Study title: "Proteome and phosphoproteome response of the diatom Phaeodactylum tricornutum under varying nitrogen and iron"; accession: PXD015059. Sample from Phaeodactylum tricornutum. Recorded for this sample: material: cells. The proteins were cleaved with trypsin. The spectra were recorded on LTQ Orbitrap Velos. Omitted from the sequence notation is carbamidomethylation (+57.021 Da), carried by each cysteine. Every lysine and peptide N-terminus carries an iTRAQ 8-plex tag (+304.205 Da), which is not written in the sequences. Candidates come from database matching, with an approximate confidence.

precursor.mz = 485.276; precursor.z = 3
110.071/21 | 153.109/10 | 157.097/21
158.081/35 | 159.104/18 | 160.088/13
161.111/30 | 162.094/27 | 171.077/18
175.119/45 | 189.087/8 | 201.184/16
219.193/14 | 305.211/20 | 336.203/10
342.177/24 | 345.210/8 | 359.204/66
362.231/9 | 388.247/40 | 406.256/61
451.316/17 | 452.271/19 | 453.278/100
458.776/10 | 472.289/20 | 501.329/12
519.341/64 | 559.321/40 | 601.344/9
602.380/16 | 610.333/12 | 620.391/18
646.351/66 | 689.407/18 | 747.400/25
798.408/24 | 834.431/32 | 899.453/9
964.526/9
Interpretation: TLTSTSSLPSR
Conf.: firm
Competing matches: n/a
Molecular formula: C54[13C]7H108N17[15N]O22 | Explained intensity: 54% | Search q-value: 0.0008 | Protein match: DUF1995 domain-containing protein (PHATRDRAFT_38149, B7G530)
Explained peaks:
110.071/21 ? | 153.109/10 ? | 157.097/21 ?
158.081/35 ? | 159.104/18 ? | 160.088/13 ?
161.111/30 ? | 162.094/27 ? | 171.077/18 internal TS-H2O
175.119/45 y(1)+ | 189.087/8 internal TS | 201.184/16 ?
219.193/14 ? | 305.211/20 cleaved tag | 336.203/10 ?
342.177/24 y(3)-NH3+ | 345.210/8 ? | 359.204/66 y(3)+
362.231/9 ? | 388.247/40 ? | 406.256/61 b(1)+
451.316/17 ? | 452.271/19 ? | 453.278/100 ?
458.776/10 ? | 472.289/20 y(4)+ | 501.329/12 b(2)-H2O+
519.341/64 b(2)+ | 559.321/40 y(5)+ | 601.344/9 ?
602.380/16 b(3)-H2O+ | 610.333/12 ? | 620.391/18 b(3)+
646.351/66 y(6)+ | 689.407/18 b(4)-H2O+ | 747.400/25 y(7)+
798.408/24 ? | 834.431/32 y(8)+ | 899.453/9 ?
964.526/9 b(7)-H2O+